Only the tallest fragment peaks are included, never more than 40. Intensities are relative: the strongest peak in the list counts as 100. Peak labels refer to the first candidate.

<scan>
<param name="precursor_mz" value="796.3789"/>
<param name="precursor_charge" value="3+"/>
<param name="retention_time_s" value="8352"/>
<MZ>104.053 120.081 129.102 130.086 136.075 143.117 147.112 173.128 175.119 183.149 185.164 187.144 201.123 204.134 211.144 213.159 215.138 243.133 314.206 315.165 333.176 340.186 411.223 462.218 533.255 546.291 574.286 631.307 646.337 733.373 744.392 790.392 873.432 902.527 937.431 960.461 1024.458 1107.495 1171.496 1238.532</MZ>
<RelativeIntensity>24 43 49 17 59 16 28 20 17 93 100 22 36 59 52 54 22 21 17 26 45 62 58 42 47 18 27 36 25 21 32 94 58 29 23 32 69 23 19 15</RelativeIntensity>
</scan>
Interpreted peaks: 185.164 a2+ | 790.392 y8+ | 183.149 internal LP-CO | 1024.458 y10+ | 340.186 internal PIE | 136.075 immonium Y | 204.134 y2+ | 873.432 y9-CH4SO+ | 411.223 internal PIEA | 213.159 b2+ | 211.144 internal LP | 129.102 y1-H2O+ | 533.255 y5+ | 333.176 y3+ | 462.218 y4+ | 201.123 internal SL | 631.307 internal PIEAYG | 960.461 y10-CH4SO+ | 147.112 y1+ | 574.286 internal PIEAY | 315.165 y3-H2O+ | 646.337 y6+ | 104.053 immonium M | 937.431 y9+ | 1107.495 y11-CH4SO+ | 215.138 internal IE-CO | 733.373 y7+ | 243.133 internal IE | 173.128 internal SL-CO | 1171.496 y11+ | 130.086 y1-NH3+ | 1238.532 y12-CH4SO+
Top candidate: VLPIEAYGIEMM(ox)SM(ox)GSLAEEGK [90%] or VLPIEAYGIEM(ox)MSM(ox)GSLAEEGK [5%]
Localization is not certain.
Molecular formula: C102H167N23O36S3 | Intensity explained: 88% | Bonds covered: 12 of 21 | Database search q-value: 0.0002 | Observed mass: 2386.115 Da

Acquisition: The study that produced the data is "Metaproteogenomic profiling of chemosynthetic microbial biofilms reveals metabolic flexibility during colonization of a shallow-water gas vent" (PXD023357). Experimental condition: organism: microbial mat metagenome (Epsilon- and Gammaproteobacteria); material: filamentous microbial biofilm; setting: shallow-water marine gas vent, about 3 m depth; extract: total protein, Laemmli buffer and urea, in-gel trypsin digest; method: label-free nanoLC-MS/MS, C18, Q Exactive HF, data-dependent acquisition. The peptides result from digestion with trypsin.